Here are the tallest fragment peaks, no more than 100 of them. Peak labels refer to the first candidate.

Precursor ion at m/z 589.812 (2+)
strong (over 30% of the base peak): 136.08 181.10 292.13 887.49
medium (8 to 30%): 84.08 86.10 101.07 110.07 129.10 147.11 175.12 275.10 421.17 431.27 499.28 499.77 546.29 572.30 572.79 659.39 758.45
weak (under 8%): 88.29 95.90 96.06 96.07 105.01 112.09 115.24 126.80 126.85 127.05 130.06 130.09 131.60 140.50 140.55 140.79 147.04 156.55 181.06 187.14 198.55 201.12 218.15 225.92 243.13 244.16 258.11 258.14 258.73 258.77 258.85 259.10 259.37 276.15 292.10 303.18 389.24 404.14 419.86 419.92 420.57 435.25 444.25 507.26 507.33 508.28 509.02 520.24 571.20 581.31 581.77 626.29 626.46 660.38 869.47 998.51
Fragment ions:
| m/z | ion |
|---|---|
| 175.12 | y1 +R |
| 303.18 | y2 +Q |
| 431.27 | y3 +K |
| 546.29 | y4 +D |
| 659.39 | y5 +L |
| 758.45 | y6 +V |
| 887.49 | y7 +E |
| 444.25 | y7 2+ |
| 508.28 | y8 2+ +Q |
| 292.13 | b2 +YQ |
| 421.17 | b3 +E |
| 520.24 | b4 +V |
| 869.47 | y7-H2O |
| 435.25 | y7-H2O 2+ |
| 998.51 | y8-NH3 |
| 499.28 | y8-H2O 2+ |
| 499.77 | y8-NH3 2+ |
| 275.10 | b2-NH3 |
| 404.14 | b3-NH3 |
| 258.11 | internal-QE |
| 84.08 | immonium K-NH3 |
| 86.10 | immonium L/I |
| 101.07 | immonium Q |
| 112.09 | immonium R-NH3 |
| 136.08 | immonium Y |
Sequences that fit:
1) YQEVLDKQR - 0.99
Mods: none
Molecular formula: C51H83N15O17
Intensity explained: 60%
Bonds covered: 8 of 8
Observed mass: 1177.609 Da
Residues the ladder does not order: none

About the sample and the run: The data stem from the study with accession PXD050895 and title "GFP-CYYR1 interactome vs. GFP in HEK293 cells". The sample was prepared from Homo sapiens. Cleavage enzyme: trypsin. Acquired on Q Exactive HF-X with HCD.